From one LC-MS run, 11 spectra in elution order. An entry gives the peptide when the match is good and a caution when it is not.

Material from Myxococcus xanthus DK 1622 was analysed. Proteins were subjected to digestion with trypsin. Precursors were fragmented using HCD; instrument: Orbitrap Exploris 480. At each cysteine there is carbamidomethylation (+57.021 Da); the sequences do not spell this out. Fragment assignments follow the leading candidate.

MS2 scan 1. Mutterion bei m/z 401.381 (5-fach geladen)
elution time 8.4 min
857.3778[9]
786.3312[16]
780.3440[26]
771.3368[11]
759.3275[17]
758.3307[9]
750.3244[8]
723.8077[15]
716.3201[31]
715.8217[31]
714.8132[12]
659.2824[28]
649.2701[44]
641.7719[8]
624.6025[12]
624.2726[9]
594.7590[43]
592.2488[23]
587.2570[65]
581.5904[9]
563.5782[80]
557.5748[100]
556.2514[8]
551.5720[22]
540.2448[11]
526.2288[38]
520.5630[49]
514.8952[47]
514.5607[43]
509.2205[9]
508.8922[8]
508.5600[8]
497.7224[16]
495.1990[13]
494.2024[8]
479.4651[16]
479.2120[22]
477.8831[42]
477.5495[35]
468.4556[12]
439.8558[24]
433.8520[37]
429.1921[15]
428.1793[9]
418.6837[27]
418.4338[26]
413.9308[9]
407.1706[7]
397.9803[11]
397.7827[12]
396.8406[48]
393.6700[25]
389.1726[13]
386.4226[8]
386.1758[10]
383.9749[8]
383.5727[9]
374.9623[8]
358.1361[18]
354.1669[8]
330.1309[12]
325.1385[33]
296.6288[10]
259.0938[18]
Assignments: y3 +DSH 358.1361; y4 +H 495.1990; y5 +P 592.2488; y5^2+ 296.6288; y6 +G 649.2701; y6^2+ 325.1385; y7 +H 786.3312; y7^2+ 393.6700; y8 +A 857.3778; y8^2+ 429.1921; y9^2+ +H 497.7224; y10^2+ +G 526.2288; y11^2+ +H 594.7590; y11^3+ 396.8406; y12^2+ +E 659.2824; y12^3+ 439.8558; y13^2+ +L 715.8217; y13^3+ 477.5495; y14^2+ +E 780.3440; y14^3+ 520.5630; y15^3+ +E 563.5782; y16^3+ +A 587.2570; y14-H2O^2+ 771.3368; precursor-H2O^5+ 397.7827; precursor-NH3^5+ 397.9803; int(EE) 259.0938; int(AEE) 330.1309; int(GPHD) 407.1706; y13^3+ 13C 477.8831; y13^2+ 13C 716.3201
Best match: AATAEELEHGHAHGPHDSH, 99%
Mods: none
Chemical formula: C83H119N29O30
Share of listed intensity explained: 59%
Backbone bonds with an ion: 14 of 18

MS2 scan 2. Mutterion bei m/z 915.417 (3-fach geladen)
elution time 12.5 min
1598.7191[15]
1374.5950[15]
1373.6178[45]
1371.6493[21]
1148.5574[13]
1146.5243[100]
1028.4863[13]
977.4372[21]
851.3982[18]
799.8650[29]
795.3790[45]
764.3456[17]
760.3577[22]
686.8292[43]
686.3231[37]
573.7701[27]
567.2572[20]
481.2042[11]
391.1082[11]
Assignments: y7 760.3577; y11 1146.5243; y11^2+ 573.7701; y14 +PGA 1371.6493; y14^2+ 686.3231; b5 567.2572; b9 977.4372; b14 1373.6178; b16^2+ +PG 764.3456; b17 +A 1598.7191; b17^2+ 799.8650; y14^2+ 13C 686.8292
Best match: TAHEQPPESPGGANPGAPTTSPDQGDTK, 60%

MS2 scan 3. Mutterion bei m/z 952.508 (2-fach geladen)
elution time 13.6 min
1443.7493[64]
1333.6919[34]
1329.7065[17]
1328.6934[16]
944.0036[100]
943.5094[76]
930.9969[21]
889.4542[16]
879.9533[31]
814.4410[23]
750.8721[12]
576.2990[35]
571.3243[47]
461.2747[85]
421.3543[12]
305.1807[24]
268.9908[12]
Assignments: y3 +GTK 305.1807; y5 +GV 461.2747; y6 +D 576.2990; y13 1333.6919; b5 571.3243; b7 +KD 814.4410; b12 1328.6934; b13 +D 1443.7493; b14^2+ +G 750.8721; precursor-H2O^2+ 943.5094; precursor-NH3^2+ 944.0036; b12 13C 1329.7065
Best match: RVTVDKDNTTVVDGVGTK, 90%
Mods: none
Chemical formula: C79H138N24O30
Share of listed intensity explained: 85%
Backbone bonds with an ion: 6 of 17

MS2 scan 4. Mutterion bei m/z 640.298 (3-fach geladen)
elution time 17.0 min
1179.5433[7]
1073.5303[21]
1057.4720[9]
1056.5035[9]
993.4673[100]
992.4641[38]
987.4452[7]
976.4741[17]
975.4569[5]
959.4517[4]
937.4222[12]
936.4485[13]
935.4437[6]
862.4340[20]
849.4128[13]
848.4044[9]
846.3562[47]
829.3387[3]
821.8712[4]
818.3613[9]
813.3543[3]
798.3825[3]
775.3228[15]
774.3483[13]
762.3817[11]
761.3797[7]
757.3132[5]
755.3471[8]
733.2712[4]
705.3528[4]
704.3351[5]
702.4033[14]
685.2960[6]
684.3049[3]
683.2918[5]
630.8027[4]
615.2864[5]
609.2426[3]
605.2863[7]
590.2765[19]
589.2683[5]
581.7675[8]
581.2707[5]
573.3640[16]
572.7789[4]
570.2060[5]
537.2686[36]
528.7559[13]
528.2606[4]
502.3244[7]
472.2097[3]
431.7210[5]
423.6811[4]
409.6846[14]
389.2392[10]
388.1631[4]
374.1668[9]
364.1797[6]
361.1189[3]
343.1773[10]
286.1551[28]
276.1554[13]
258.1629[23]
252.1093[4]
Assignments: y2 +EK 276.1554; y3 +I 389.2392; y4 +L 502.3244; y5 +A 573.3640; y6 +E 702.4033; y7 +C 862.4340; y7^2+ 431.7210; y8 +N 976.4741; y9 +P 1073.5303; y9^2+ 537.2686; y14^2+ 821.8712; b4 528.2606; b5 +S 615.2864; b6 +C 775.3228; b6^2+ 388.1631; b7 +A 846.3562; b7^2+ 423.6811; b8^2+ +P 472.2097; b10^2+ +NC 609.2426; y8-NH3 959.4517; y9-NH3 1056.5035; y9-NH3^2+ 528.7559; b3-NH3 374.1668; b6-H2O 757.3132; b7-NH3 829.3387; b14-H2O^2+ 813.3543; a7 818.3613; int(NH) 252.1093; int(CEA) 361.1189; int(PNCEAL) 685.2960
Best match: YINHSCAPNCEALIEK, 99%
Mods: only the fixed ones
Chemical formula: C81H127N23O27S2
Share of listed intensity explained: 43%
Backbone bonds with an ion: 12 of 15
Probable co-eluting peptide: VWGSSGVEEATR [z=2] - b2 286.1551; b3 343.1773; y5 605.2863; y7 761.3797; y9 935.4437; y10 992.4641

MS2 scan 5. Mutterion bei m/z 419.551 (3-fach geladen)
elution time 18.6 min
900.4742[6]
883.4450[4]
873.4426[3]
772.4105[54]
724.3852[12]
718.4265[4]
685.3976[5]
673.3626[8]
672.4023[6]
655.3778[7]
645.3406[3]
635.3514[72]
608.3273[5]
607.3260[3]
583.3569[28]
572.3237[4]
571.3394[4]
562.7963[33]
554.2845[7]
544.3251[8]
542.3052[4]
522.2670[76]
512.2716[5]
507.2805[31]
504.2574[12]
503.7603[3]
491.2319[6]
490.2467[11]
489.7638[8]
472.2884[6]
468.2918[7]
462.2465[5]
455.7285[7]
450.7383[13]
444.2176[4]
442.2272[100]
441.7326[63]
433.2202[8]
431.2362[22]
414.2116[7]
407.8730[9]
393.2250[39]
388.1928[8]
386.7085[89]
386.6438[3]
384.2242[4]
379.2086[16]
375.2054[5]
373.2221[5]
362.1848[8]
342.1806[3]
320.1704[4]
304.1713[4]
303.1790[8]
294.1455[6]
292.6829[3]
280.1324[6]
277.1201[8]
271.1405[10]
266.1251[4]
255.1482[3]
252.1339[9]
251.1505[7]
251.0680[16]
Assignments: y3 +FAR 393.2250; y4 +E 522.2670; y5 +I 635.3514; y6 +H 772.4105; y6^2+ 386.7085; y7 +Q 900.4742; y7^2+ 450.7383; y8^2+ +I 507.2805; y4-H2O 504.2574; y7-NH3 883.4450; y7-H2O^2+ 441.7326; y7-NH3^2+ 442.2272; y9-NH3^2+ 562.7963; int(HI) 251.1505; int(QH) 266.1251; int(EF) 277.1201; int(IQH) 379.2086
Best match: DQIQHIEFAR, 99%
Mods: none
Chemical formula: C55H85N17O17
Share of listed intensity explained: 66%
Backbone bonds with an ion: 6 of 9

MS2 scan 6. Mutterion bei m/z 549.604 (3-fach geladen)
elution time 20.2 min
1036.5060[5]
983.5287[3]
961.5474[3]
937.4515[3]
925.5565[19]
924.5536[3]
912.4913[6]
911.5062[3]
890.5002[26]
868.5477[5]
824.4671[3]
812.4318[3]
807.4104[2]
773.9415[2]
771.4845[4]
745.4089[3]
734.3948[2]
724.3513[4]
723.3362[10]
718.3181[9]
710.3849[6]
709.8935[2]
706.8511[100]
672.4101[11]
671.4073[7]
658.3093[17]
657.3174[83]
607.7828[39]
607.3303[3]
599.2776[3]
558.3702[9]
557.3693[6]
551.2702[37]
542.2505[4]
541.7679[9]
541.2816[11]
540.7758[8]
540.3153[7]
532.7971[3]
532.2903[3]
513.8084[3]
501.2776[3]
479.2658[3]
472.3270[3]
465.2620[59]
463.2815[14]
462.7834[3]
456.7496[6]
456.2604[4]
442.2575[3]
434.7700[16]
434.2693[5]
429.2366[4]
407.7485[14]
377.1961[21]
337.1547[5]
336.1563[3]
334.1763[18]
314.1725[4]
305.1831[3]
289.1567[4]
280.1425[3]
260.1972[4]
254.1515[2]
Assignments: y3 +MAR 377.1961; y6 +PED 718.3181; y10^2+ 607.7828; y11^2+ +V 657.3174; y12^2+ +V 706.8511; b3 +SFV 334.1763; int(VVD) 314.1725
Best match: SFVVDPQRPEDMAR, 90%
Mods: none
Chemical formula: C70H111N21O23S
Share of listed intensity explained: 39%
Backbone bonds with an ion: 5 of 13

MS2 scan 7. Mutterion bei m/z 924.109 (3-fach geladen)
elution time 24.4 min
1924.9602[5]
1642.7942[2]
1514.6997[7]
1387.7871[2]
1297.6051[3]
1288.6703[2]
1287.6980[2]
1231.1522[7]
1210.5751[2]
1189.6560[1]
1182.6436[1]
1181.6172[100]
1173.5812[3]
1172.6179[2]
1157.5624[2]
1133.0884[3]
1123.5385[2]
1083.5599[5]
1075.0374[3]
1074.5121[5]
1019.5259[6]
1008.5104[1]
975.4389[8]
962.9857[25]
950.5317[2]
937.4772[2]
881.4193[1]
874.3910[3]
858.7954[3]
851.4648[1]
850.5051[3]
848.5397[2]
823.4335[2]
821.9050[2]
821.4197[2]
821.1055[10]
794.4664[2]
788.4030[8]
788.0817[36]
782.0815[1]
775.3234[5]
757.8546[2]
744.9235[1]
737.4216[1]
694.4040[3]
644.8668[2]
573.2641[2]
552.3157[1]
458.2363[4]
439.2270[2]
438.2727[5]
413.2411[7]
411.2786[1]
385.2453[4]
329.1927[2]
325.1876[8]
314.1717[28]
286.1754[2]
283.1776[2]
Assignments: y3 +TYR 439.2270; y4 +L 552.3157; y7 +GDV 823.4335; y8 +N 937.4772; y9 +A 1008.5104; y10 +D 1123.5385; y11 +S 1210.5751; y12 +S 1297.6051
Best match: AVLSGNQTSATLDGSASSDANGDVLTYR, 90%
Mods: none
Chemical formula: C113H184N34O47
Share of listed intensity explained: 4%
Backbone bonds with an ion: 8 of 27

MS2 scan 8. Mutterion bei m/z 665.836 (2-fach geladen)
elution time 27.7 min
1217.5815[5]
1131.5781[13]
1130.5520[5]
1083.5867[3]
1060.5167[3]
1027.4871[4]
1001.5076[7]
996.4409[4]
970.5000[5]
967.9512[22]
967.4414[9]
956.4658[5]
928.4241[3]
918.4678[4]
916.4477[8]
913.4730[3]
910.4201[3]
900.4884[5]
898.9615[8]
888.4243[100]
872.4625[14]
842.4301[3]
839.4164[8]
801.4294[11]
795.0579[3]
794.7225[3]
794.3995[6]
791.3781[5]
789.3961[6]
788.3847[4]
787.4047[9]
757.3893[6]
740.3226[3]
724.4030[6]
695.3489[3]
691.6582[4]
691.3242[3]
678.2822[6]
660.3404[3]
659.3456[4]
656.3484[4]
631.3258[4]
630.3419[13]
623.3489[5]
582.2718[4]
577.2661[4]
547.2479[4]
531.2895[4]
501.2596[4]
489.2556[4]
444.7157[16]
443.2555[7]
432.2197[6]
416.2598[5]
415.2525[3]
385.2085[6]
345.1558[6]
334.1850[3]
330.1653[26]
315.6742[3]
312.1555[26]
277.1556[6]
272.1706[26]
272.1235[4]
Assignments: y4 432.2197; y5 +D 547.2479; y6 +M 678.2822; y7 +L 791.3781; y8 +P 888.4243; y8^2+ 444.7157; y9 +L 1001.5076; y9^2+ 501.2596; y10 +E 1130.5520; y11 +S 1217.5815; b3 +LSE 330.1653; b4 +L 443.2555; b9 970.5000; b3-H2O 312.1555; a4 415.2525
Best match: LSELPLMDAGER, 99%
Mods: none
Chemical formula: C56H95N15O20S
Share of listed intensity explained: 43%
Backbone bonds with an ion: 9 of 11

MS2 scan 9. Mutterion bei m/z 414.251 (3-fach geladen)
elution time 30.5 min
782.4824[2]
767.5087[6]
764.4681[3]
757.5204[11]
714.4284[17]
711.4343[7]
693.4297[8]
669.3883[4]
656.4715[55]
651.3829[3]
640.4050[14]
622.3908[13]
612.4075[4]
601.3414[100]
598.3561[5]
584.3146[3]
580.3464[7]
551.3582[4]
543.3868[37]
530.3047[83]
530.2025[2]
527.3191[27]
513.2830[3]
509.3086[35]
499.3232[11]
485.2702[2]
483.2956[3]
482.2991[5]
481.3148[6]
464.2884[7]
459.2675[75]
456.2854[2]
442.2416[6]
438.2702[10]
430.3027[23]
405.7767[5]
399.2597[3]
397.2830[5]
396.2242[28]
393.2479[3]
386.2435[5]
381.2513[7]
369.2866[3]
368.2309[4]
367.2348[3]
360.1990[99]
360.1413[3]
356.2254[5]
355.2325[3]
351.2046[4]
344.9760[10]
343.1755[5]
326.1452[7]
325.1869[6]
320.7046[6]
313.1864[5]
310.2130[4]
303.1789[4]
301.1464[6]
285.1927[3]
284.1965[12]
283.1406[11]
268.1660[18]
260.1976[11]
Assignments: y2 +QR 303.1789; y3 +G 360.1990; y4 +V 459.2675; y5 +A 530.3047; y6 +A 601.3414; y7 +L 714.4284; b4 313.1864; b6 +TL 527.3191; b7 +L 640.4050; b8 +A 711.4343; b9 +A 782.4824; y3-NH3 343.1755; y4-NH3 442.2416; y5-NH3 513.2830; y6-NH3 584.3146; b5-H2O 396.2242; b6-H2O 509.3086; b7-H2O 622.3908; b8-H2O 693.4297; b9-H2O 764.4681; a4 285.1927; a6 499.3232; a7 612.4075; int(LAAV) 355.2325; int(ATLL) 399.2597
Best match: LGAATLLAAVGQR, 99%
Mods: none
Chemical formula: C54H97N17O16
Share of listed intensity explained: 63%
Backbone bonds with an ion: 7 of 12

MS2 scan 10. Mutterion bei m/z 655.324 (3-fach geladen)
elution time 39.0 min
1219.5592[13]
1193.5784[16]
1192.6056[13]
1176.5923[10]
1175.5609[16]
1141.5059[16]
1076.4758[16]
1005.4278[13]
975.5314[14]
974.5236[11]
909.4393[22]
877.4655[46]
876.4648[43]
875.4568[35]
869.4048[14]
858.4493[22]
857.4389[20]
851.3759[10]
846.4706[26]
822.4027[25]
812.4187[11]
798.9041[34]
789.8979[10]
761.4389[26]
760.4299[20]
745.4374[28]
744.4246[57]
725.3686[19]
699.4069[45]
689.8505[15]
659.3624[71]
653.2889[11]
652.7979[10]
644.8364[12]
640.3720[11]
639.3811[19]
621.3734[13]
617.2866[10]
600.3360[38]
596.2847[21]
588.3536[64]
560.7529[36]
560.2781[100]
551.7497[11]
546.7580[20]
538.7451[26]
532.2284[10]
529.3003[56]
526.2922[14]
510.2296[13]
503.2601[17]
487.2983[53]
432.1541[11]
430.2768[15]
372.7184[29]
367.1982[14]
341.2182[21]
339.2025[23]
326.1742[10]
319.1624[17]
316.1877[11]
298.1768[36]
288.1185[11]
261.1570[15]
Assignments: y3 +DGK 319.1624; y5 +PI 529.3003; y6 +A 600.3360; y7 +V 699.4069; y8 +F 846.4706; b3 +SEA 288.1185; b9 1005.4278
Best match: SEAWSTDLDLFVAPIDGK, 90%
Mods: none
Chemical formula: C89H134N20O30
Share of listed intensity explained: 14%
Backbone bonds with an ion: 7 of 17
Probable co-eluting peptide: TTLLNLIGCVDTATGGVVR [z=3] - b3 316.1877; y4 430.2768; y5 487.2983; y8 760.4299; y9 875.4568; y10 974.5236

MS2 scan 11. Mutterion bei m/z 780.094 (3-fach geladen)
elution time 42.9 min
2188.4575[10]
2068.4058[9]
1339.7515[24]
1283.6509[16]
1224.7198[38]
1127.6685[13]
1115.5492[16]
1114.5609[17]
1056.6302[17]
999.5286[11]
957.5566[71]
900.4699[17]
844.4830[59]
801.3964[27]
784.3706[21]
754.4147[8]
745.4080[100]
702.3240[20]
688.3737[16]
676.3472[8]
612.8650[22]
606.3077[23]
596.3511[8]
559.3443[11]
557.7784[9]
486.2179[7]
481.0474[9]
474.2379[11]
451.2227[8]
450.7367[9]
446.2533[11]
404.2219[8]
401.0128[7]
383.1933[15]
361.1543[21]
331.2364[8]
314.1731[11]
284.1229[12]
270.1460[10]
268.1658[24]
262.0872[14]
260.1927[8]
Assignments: y2 +LK 260.1927; y3 +A 331.2364; y4 +D 446.2533; y5 +I 559.3443; y7 +GE 745.4080; y8 +V 844.4830; y9 +L 957.5566; y10 +V 1056.6302; y11 +A 1127.6685; y12 +P 1224.7198; y12^2+ 612.8650; y13 +D 1339.7515; b2 +TC 262.0872; b3 +V 361.1543; b4 +I 474.2379; b7 +GNG 702.3240; b8 +V 801.3964; b9 +V 900.4699; b10 +V 999.5286; b11 +D 1114.5609; b8-NH3 784.3706; int(PAV) 268.1658; int(DPA) 284.1229; int(VVD) 314.1731; int(VDPA) 383.1933
Best match: TCVIGNGVVVDPAVLVGEIDALK, 99%
Mods: only the fixed ones
Chemical formula: C103H176N26O33S
Share of listed intensity explained: 77%
Backbone bonds with an ion: 17 of 22